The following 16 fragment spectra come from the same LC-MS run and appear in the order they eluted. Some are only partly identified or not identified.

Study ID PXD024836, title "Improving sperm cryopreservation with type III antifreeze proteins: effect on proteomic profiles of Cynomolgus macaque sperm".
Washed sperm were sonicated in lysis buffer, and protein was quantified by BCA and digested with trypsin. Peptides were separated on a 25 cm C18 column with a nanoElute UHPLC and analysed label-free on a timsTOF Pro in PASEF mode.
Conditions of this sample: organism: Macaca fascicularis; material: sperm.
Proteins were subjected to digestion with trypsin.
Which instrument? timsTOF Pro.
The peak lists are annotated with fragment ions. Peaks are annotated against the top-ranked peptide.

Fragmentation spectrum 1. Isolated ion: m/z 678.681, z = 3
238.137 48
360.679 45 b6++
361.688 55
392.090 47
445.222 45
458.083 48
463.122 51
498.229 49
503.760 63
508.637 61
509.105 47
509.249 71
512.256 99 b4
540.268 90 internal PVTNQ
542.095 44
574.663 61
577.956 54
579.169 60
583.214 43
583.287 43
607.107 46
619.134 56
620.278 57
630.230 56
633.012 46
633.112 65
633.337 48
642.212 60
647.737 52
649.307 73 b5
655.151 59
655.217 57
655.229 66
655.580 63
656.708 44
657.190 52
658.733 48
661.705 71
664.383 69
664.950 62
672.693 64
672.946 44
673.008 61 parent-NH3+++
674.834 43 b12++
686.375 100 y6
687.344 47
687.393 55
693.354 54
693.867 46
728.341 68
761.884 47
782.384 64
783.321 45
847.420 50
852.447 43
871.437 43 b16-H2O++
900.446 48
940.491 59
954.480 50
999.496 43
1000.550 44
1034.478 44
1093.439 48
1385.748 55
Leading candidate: HVFQHAVSQEGKPVTNQK, tentative, 55%

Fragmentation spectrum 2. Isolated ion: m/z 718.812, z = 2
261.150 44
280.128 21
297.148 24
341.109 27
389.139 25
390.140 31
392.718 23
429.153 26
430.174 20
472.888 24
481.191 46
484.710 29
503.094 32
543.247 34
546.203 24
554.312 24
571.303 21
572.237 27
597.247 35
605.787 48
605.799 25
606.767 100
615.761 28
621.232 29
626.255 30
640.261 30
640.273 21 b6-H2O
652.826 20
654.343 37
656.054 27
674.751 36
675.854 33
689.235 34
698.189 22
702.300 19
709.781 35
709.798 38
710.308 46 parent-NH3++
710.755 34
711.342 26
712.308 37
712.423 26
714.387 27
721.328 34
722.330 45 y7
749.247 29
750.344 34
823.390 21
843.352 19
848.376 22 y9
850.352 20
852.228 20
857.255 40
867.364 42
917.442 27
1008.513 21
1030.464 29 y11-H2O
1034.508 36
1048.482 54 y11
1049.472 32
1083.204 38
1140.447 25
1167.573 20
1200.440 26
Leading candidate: C[+57.0215]DLSLS[-18.0106]GGESSSQK, doubtful, 35%

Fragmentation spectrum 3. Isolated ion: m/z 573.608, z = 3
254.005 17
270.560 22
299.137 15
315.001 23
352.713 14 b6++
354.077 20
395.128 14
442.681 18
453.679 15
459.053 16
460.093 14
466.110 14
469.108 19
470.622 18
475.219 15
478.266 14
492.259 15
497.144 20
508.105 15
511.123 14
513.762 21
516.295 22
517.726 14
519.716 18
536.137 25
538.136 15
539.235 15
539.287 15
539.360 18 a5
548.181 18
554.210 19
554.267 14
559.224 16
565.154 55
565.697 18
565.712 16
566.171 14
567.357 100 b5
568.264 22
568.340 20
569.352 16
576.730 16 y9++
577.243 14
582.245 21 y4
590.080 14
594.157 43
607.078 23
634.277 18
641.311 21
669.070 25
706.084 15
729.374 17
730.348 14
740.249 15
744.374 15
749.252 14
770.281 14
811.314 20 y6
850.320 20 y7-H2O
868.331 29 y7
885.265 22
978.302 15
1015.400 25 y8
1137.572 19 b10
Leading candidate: SRPLIHFGNDYEDR, leaning, 75%

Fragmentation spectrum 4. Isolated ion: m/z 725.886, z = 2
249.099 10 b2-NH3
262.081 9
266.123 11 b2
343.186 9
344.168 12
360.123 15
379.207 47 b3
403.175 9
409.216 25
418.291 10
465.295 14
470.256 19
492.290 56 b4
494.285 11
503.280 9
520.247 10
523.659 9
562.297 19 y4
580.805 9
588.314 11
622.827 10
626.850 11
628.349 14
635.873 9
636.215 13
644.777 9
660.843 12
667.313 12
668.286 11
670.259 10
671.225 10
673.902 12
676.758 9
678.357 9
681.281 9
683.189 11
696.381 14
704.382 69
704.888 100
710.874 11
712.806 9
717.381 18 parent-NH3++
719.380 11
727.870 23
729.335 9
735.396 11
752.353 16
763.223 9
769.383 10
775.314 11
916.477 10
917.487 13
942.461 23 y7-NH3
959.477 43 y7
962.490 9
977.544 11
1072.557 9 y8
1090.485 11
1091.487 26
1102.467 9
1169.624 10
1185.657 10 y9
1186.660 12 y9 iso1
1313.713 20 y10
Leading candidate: HQILPK[+43.0058]EQWTK, leaning, 75% / HQILPKEQWTK[+43.0058], doubtful, 10%
Positional isomers that this scan does not fully resolve.

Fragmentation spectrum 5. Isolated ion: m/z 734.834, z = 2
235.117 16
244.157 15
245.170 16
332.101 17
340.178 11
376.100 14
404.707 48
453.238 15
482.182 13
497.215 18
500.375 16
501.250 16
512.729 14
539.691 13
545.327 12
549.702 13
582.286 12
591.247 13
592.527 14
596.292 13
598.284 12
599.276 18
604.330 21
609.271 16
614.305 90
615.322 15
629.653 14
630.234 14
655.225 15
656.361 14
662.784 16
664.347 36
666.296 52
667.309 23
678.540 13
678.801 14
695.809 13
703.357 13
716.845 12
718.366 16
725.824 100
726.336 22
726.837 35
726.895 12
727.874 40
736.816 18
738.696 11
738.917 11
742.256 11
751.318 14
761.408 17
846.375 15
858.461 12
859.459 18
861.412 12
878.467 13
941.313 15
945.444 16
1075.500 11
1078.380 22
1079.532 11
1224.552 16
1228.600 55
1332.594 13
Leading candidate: no confident match

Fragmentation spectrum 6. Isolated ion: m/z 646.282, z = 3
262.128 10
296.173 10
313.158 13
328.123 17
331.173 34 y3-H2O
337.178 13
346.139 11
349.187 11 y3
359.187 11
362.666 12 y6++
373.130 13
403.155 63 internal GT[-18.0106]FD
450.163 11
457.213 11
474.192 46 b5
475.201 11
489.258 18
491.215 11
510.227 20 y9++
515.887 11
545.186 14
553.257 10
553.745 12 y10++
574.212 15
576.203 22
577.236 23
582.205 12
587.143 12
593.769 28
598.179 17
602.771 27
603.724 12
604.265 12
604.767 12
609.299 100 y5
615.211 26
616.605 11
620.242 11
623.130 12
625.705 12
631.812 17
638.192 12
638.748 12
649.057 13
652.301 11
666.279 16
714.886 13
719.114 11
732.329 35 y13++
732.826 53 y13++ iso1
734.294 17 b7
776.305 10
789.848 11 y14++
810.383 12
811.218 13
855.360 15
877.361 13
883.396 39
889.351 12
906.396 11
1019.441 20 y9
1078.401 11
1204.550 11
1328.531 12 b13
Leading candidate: AGT[-18.0106]FDPYPSHSADPYMAK, doubtful, 35%

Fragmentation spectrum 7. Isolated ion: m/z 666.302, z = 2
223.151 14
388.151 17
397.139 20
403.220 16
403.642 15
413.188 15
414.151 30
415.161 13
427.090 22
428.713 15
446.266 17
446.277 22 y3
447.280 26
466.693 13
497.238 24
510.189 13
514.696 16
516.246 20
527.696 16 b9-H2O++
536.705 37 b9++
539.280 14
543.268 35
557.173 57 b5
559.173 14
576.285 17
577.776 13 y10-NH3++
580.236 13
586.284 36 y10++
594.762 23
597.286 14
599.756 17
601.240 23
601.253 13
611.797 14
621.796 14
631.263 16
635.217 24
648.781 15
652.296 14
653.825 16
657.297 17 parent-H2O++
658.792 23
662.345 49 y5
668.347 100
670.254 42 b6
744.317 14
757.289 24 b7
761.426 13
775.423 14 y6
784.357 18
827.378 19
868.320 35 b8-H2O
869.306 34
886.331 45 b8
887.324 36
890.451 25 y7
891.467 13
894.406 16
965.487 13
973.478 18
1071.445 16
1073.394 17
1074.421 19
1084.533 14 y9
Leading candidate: C[+57.0215]SGHDLSEWLK, confident, 99%
PTMs: carbamidomethylation on C1
Theoretical neutral mass: 1330.5976 Da
Backbone bonds with an ion: 8 of 10
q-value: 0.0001
Residues the ladder does not order: G3-H4, L10-K11

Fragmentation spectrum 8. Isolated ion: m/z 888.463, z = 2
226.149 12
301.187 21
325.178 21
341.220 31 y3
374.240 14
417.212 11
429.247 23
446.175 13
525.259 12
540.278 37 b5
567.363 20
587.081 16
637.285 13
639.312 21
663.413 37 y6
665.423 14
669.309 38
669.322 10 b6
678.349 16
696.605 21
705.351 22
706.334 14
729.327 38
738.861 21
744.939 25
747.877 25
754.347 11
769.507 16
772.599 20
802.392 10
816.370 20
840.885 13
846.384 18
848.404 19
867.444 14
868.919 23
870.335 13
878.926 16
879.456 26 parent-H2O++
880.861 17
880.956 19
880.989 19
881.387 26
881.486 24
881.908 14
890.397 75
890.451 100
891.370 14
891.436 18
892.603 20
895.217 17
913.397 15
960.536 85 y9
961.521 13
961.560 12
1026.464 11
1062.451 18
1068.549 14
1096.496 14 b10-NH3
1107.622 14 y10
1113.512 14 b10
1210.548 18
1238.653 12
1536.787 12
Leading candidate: SPVQQEFPAEPPKPPK, doubtful, 35%

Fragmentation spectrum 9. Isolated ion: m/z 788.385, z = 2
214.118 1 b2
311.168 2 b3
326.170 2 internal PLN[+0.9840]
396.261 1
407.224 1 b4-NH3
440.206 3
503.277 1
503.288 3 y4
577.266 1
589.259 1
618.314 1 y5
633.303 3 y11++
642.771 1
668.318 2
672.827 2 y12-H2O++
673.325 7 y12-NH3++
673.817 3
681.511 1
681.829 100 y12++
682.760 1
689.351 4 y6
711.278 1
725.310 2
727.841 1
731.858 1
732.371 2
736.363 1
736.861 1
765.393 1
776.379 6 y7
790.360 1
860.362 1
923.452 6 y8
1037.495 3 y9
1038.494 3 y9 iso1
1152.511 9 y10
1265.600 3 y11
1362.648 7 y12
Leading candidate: NVPLN[+0.9840]NFSADQVTR, fairly confident, 90% / NVPLNN[+0.9840]FSADQVTR, doubtful, 5%
Positional isomers that this scan does not fully resolve.
PTMs: deamidation on N5
Theoretical neutral mass: 1574.7689 Da
Backbone bonds with an ion: 9 of 13
Residues the ladder does not order: N1-V2, Q11-R14

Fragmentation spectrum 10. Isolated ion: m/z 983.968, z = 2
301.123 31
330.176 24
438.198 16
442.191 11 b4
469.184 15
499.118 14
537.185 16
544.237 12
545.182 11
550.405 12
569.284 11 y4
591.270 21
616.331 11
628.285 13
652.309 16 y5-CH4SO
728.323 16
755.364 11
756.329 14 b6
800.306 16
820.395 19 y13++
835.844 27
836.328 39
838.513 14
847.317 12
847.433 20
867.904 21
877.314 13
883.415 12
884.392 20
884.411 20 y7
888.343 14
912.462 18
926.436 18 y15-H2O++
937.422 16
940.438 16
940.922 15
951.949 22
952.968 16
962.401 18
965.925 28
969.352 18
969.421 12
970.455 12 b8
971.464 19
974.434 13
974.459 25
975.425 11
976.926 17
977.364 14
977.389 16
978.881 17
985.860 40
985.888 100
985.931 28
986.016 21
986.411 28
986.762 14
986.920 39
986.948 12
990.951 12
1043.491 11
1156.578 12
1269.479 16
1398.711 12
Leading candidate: PETNQWTLIAPM[+15.9949]HEQR, tentative, 55%

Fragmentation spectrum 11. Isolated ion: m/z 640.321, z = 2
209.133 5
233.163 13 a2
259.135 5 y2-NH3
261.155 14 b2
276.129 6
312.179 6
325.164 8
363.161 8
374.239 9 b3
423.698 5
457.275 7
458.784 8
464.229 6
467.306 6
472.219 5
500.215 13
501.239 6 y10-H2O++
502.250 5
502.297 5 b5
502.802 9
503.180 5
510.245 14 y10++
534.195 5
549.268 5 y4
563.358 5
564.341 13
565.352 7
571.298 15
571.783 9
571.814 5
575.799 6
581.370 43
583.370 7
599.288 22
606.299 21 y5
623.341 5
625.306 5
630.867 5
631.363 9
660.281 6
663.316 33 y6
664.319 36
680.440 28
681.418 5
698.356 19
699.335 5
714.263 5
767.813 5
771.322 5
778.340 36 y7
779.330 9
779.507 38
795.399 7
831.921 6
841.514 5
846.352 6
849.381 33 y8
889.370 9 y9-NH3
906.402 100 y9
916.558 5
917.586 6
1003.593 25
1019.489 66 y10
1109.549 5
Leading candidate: FLLGADGGC[+57.0215]ITR, confident, 99%
PTMs: carbamidomethylation on C9
Theoretical neutral mass: 1278.6391 Da
Backbone bonds with an ion: 7 of 11
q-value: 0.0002
Residues the ladder does not order: F1-L2, C9-R12

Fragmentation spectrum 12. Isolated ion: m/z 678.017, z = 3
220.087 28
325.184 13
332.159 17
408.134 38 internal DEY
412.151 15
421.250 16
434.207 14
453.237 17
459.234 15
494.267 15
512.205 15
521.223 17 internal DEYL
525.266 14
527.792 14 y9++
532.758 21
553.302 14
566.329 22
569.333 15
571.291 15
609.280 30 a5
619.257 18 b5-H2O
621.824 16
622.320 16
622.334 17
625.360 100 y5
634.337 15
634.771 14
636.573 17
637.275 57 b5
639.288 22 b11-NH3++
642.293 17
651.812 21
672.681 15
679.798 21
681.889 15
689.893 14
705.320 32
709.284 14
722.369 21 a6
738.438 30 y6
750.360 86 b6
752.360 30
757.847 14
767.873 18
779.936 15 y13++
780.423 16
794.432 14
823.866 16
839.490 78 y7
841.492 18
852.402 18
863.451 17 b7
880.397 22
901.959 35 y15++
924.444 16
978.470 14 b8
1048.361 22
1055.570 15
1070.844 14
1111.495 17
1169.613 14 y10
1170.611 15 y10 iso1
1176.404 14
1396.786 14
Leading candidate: TKDEYLIN[+0.9840]SQTIEHIVK, fairly confident, 90% / TKDEYLINSQ[+0.9840]TIEHIVK, doubtful, 10%
Positional isomers that this scan does not fully resolve.
PTMs: deamidation on N8
Theoretical neutral mass: 2031.0524 Da
Backbone bonds with an ion: 9 of 16
Residues the ladder does not order: T1-K2, D3-E4, S9-Q10, E13-K17

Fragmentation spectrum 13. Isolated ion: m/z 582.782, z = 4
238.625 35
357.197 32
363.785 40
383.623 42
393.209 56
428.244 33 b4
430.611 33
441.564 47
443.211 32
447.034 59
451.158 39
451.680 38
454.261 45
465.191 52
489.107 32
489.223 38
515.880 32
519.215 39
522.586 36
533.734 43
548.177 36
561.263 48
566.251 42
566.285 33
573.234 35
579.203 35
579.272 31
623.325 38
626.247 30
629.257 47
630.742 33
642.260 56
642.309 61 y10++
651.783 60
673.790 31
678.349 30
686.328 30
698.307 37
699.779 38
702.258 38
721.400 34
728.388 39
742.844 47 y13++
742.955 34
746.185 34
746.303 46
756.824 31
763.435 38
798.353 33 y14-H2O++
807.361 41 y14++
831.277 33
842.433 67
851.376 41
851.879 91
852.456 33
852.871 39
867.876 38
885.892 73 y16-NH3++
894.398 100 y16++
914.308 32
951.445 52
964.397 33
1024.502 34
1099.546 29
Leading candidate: SLNLLSSEGGSHEHDINFLMK, leaning, 70%

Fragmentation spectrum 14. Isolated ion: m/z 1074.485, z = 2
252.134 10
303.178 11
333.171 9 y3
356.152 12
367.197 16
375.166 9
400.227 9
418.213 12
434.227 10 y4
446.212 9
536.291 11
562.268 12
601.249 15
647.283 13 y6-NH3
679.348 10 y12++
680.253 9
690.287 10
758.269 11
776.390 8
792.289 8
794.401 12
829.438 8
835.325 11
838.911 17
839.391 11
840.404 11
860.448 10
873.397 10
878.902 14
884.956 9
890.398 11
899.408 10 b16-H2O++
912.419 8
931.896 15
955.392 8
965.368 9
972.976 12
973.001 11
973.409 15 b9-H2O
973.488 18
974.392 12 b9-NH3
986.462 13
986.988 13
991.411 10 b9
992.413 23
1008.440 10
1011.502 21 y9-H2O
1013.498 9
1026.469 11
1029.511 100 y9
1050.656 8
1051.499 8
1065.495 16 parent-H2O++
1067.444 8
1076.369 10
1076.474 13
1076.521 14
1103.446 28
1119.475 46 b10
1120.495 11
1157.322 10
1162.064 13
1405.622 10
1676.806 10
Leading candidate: DAVMEMNSIQPPK[+43.0058]ETTTNV, tentative, 40%

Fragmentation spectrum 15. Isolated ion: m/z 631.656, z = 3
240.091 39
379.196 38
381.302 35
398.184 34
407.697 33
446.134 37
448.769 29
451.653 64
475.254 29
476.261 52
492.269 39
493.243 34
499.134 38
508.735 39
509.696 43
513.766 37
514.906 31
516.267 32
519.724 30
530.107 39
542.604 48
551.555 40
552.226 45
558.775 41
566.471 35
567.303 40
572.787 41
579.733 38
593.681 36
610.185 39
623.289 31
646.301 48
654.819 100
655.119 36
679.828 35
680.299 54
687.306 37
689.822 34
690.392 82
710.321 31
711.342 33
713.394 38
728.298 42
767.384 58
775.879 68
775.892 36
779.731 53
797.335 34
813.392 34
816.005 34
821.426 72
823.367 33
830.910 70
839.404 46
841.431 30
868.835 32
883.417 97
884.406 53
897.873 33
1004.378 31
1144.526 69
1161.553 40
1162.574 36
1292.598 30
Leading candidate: no reliable match

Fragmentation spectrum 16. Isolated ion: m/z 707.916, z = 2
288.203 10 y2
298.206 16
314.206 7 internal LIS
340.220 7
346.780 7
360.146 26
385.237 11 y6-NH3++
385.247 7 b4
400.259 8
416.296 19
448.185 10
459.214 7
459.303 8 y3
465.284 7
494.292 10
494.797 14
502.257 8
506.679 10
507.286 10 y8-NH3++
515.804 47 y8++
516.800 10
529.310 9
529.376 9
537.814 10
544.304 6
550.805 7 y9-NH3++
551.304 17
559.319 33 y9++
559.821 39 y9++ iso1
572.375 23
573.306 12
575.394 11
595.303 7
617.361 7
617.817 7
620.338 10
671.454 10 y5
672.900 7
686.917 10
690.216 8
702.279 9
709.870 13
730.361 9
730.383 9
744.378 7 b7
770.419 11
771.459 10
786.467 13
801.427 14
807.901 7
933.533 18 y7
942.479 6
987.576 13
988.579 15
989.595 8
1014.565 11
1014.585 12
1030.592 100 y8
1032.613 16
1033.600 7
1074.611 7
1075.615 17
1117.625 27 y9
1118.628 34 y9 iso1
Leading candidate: ALISPFDVIK[+43.0058]IR, fairly confident, 85%
PTMs: carbamylation on K10
Theoretical neutral mass: 1413.8344 Da
Backbone bonds with an ion: 6 of 11
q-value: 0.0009
Residues the ladder does not order: A1-I3, F6-D7, V8-I9, I11-R12